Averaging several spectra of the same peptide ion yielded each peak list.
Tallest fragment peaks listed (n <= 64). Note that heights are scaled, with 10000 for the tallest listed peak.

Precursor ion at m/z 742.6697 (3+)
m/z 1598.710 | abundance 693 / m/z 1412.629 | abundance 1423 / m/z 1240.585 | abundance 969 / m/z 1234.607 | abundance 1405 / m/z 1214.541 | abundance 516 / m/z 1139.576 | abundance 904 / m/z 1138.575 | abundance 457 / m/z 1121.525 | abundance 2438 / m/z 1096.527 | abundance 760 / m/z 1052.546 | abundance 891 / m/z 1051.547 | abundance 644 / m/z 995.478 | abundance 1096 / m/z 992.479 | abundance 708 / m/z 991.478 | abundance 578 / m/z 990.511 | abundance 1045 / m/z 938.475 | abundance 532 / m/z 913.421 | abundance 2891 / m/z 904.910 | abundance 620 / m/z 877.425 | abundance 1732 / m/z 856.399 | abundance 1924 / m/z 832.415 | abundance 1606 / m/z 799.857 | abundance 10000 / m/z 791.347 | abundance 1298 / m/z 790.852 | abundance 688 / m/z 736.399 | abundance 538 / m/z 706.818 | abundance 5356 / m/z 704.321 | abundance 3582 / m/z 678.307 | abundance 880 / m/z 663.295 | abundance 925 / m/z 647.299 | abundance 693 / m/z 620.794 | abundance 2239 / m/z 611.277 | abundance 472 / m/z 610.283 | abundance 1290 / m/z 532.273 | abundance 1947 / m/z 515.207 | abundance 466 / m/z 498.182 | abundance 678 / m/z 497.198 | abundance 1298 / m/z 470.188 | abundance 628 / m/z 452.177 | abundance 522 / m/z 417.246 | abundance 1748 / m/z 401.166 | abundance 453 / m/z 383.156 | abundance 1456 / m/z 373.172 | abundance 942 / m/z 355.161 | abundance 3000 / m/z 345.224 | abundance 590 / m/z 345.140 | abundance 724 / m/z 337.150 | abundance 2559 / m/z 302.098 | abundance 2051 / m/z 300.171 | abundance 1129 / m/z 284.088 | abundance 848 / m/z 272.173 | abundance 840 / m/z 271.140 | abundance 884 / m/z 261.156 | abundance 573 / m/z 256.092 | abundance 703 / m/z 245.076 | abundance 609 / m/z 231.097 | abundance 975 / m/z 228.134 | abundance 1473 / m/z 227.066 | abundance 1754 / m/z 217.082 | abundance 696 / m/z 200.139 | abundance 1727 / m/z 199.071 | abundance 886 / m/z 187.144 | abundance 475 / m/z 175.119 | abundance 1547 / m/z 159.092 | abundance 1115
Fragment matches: {"175.119": "y1", "417.246": "y3", "532.273": "y4", "647.299": "y5", "704.321": "y6", "832.415": "y7", "995.478": "y8", "1096.527": "y9", "1240.585": "y11", "620.794": "y11++", "678.307": "y12++", "1412.629": "y13", "706.818": "y13++", "1598.710": "y14", "799.857": "y14++", "856.399": "y15++", "913.421": "y16++", "245.076": "b2", "302.098": "b3", "401.166": "b4", "515.207": "b5", "790.852": "y14-H2O++", "791.347": "y14-NH3++", "904.910": "y16-NH3++", "227.066": "b2-H2O", "284.088": "b3-H2O", "383.156": "b4-H2O", "497.198": "b5-H2O", "498.182": "b5-NH3", "610.283": "b6-H2O", "217.082": "a2", "373.172": "a4", "200.139": "internal NI-CO", "228.134": "internal NI", "271.140": "internal GVN", "272.173": "internal IW-CO", "300.171": "internal IW", "159.092": "imm W", "611.277": "b6-H2O isotope"}
Suggested sequence: EDGVNIWGDGSTYKGN(deam)DIER
Match confidence: 0.99
Modified residues: deamidation on N16 | Calculated monoisotopic mass: 2224.9873 Da | Explained intensity: 71% | Backbone bonds with an ion: 16 of 19 | Source protein: Argininosuccinate synthase (argG, P0A6E4) | Residues: 120-139 | Species: Escherichia coli

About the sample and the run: Sample organism: Escherichia coli. Peptide fragmentation: HCD.